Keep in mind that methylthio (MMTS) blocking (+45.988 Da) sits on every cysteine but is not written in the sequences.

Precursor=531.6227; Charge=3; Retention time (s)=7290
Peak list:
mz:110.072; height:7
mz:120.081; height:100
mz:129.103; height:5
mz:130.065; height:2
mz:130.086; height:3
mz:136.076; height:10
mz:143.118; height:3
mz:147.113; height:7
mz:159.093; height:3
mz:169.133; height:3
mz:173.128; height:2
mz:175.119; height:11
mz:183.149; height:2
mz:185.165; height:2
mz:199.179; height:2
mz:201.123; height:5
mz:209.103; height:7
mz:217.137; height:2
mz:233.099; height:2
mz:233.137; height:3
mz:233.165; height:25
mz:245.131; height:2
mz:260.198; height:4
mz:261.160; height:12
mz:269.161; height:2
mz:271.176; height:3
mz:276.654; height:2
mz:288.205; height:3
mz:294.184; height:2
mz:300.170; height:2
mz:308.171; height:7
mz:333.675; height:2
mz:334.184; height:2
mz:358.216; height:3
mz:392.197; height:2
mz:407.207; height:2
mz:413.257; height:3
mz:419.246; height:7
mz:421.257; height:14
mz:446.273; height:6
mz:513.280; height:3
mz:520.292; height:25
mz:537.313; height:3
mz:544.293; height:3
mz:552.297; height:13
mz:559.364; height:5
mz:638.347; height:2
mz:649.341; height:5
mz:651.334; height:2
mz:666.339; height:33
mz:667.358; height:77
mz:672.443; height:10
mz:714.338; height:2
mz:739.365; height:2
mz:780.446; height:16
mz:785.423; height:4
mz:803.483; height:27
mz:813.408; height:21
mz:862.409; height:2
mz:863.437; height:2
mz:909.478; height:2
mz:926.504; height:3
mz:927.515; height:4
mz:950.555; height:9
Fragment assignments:
175.119  y1 +R
288.205  y2 +L
419.246  y3 +M
520.292  y4 +T
667.358  y5 +F
334.184  y5++
780.446  y6 +L
927.515  y7 +F
209.103  b2 +HA
308.171  b3 +V
421.257  b4 +L
552.297  b5 +M
276.654  b5++
666.339  b6 +N
333.675  b6++
813.408  b7 +F
407.207  b7++
926.504  b8 +L
271.176  y2-NH3
649.341  y5-H2O
909.478  b8-NH3
638.347  a6
217.137  int LM-CO
233.165  int FL-CO
245.131  int LM
261.160  int FL
110.072  H immonium
120.081  F immonium
Peptide: HAVLMNFLFTMLR, probability 0.99
Molecular formula: C74H117N19O16S2 | Precursor mass error: +6.0 ppm | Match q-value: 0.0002 | Source protein: Coatomer subunit gamma-1 (Copg1, Q4AEF8) | Position in protein: 394-406 | Neutral mass: 1591.846 Da

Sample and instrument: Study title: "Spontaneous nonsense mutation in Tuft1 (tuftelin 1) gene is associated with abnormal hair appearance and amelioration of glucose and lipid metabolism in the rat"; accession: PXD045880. The origin of the sample is Rattus norvegicus. Digestion was done with trypsin. How were the spectra acquired? On Orbitrap Exploris 480, using HCD.